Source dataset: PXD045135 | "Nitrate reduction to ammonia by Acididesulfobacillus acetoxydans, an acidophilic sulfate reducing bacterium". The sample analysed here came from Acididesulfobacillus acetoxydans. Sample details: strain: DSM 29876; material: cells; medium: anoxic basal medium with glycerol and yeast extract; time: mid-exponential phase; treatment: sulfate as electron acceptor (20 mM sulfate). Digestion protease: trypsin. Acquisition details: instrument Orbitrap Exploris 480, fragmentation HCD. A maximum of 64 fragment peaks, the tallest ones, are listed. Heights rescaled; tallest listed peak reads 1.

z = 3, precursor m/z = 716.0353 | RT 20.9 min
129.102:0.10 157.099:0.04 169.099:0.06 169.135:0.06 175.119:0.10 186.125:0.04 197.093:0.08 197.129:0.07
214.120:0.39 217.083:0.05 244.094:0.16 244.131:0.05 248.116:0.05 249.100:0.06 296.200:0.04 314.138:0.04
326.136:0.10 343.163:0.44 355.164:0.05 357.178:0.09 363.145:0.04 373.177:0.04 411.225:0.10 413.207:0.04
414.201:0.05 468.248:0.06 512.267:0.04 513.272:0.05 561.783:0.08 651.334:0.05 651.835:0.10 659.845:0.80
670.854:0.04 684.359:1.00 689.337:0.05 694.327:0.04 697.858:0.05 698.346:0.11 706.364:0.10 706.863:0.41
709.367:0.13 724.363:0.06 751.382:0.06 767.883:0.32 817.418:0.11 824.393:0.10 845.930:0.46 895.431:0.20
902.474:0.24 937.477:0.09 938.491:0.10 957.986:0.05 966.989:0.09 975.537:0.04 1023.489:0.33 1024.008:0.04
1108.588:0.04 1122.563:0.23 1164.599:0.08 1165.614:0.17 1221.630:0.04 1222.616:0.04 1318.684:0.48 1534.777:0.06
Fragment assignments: 175.119 -> y1 | 709.367 -> y5 | 824.393 -> y6 | 895.431 -> y7 | 1023.489 -> y8 | 1122.563 -> y9 | 561.783 -> y9(2+) | 1221.630 -> y10 | 1318.684 -> y11 | 659.845 -> y11(2+) | 724.363 -> y12(2+) | 767.883 -> y13(2+) | 817.418 -> y14(2+) | 845.930 -> y15(2+) | 902.474 -> y16(2+) | 966.989 -> y17(2+) | 1024.008 -> y18(2+) | 214.120 -> b2 | 343.163 -> b3 | 513.272 -> b5 | 651.334 -> y11-NH3(2+) | 957.986 -> y17-H2O(2+) | 197.093 -> b2-NH3 | 326.136 -> b3-NH3 | 186.125 -> a2 | 129.102 -> int(GV-CO) | 157.099 -> int(GV) | 169.135 -> int(PV-CO) | 197.129 -> int(PV) | 217.083 -> int(SE) | 244.094 -> int(NE) | 244.131 -> int(KD) | 296.200 -> int(PVV) | 314.138 -> int(SEP) | 357.178 -> int(NEL) | 373.177 -> int(GVSE) | 413.207 -> int(VSEP) | 414.201 -> int(NELG)
Best match: VNELGVSEPVVQADYQKDR - 0.99
PTMs: none
Elemental formula: C92H148N26O33
Calculated mass: 2145.0702 Da
Share of listed intensity explained: 66%
Cleavages seen: 15 of 18
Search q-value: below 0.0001
Observed mass: 2145.084 Da